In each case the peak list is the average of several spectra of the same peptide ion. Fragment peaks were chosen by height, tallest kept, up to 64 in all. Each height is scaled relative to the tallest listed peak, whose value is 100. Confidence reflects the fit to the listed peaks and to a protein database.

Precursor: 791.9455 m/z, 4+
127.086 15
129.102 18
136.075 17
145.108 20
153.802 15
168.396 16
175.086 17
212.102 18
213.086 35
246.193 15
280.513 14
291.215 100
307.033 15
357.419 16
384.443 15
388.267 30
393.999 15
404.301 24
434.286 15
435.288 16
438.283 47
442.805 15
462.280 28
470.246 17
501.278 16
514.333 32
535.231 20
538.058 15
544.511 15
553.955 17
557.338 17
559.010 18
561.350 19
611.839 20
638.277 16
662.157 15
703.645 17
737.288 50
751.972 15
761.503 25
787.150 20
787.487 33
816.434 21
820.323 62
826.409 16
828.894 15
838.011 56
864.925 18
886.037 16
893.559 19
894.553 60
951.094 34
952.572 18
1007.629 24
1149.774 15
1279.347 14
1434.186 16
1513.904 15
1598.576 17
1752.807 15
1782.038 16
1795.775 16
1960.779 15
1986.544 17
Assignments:
291.215,y1
820.323,b6-18
894.553,y13^2+
838.011,y12^2+
737.288,b5
438.283,y2
951.094,y14^2+
787.487,y11^2+
761.503,y5
1007.629,y15^2+
145.108,tag ion
535.231,b3
559.010,y12^3+
886.037,y13-17^2+
751.972,y10^2+
Sequence: (itraq4)-TC(cam)ESDTLEALLLTASERPK(itraq4)PLLFK(itraq4) (prob. 0.90)
PTMs: an iTRAQ 4-plex tag on the N-terminus, carbamidomethylation on C2, an iTRAQ 4-plex tag on K19 and an iTRAQ 4-plex tag on K24; Chemical formula: C133[13C]9H238N33[15N]3O42S; Theoretical neutral mass: 3163.7528 Da; Bonds covered: 11 of 23; Residues whose order the peaks leave open: T1-E3, S4-D5, T6-A9, S15-K19, P20-L22

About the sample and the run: organism=Plasmodium falciparum. Peptides were fragmented with HCD.